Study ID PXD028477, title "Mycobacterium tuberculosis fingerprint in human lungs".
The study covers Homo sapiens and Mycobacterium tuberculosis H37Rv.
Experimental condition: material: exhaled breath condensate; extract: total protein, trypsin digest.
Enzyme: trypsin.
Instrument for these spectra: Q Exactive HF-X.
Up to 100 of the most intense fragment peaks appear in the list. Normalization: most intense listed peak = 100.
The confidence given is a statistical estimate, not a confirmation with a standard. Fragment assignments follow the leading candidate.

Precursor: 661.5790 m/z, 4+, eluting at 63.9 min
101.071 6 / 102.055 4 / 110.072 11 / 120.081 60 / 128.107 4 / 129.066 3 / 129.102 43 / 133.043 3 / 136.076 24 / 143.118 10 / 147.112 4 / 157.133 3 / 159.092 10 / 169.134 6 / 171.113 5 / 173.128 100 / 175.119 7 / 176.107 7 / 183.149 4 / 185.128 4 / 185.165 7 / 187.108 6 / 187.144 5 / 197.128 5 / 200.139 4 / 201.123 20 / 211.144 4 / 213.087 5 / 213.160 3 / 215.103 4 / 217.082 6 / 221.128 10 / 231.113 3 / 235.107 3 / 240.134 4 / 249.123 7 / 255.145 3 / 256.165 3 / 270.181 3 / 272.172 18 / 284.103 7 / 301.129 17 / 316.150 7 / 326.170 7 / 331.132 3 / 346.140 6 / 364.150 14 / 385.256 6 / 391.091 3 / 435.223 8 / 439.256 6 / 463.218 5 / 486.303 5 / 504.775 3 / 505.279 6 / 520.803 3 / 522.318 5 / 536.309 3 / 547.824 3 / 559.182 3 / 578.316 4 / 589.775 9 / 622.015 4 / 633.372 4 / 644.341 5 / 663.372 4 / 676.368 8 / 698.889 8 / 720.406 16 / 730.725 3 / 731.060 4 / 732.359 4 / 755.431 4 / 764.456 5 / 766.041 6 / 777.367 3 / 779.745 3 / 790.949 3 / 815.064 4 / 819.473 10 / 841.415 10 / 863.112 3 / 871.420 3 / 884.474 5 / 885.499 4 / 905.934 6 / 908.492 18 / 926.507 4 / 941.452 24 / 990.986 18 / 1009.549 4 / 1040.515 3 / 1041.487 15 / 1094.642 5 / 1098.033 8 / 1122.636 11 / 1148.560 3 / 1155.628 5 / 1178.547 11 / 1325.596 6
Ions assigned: a2 = 173.128; imm(F) = 120.081; y15++ = 941.452; b2 = 201.123; y2 = 272.172; y16++ = 990.986; y6 = 720.406; y8 = 1041.487; FTD internal = 364.150; imm(H) = 110.072; y9 = 1178.547; y7 = 819.473; FT-CO internal = 221.128; VA-CO internal = 143.118; y13++ = 841.415; y9++ = 589.775; y18++ = 1098.033; VSFT internal = 435.223; TDV internal = 316.150; y1 = 175.119; FT internal = 249.123; y19+++ = 766.041; y14++ = 905.934; TD internal = 217.082; y3 = 385.256; FTD-H2O internal = 346.140; VS internal = 187.108; FTDV internal = 463.218; VA internal = 171.113; y4 = 486.303; LP-CO internal = 183.149; imm(E) = 102.055; LP internal = 211.144; y5 = 633.372; DV internal = 215.103; y20+++ = 815.064; y18+++ = 732.359; y2-NH3 = 255.145; FT-H2O internal = 231.113; y12++ = 777.367; SF internal = 235.107; y17++ = 1040.515; VVA internal = 270.181; y19++ = 1148.560
Sequence: SLFTDVVAEKDLFHC[Cysteinyl]VSFTLPR
Confidence: fairly confident, 90%
Other candidates: nothing close
Modifications: cysteinylation on C15; Theoretical neutral mass: 2642.2873 Da; Backbone bonds with an ion: 18 of 21; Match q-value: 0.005; Source protein: Alpha-2-macroglobulin (A2M, Q7SIH1); Location: 72-93; Taxon: Bos taurus; Neutral mass: 2642.287 Da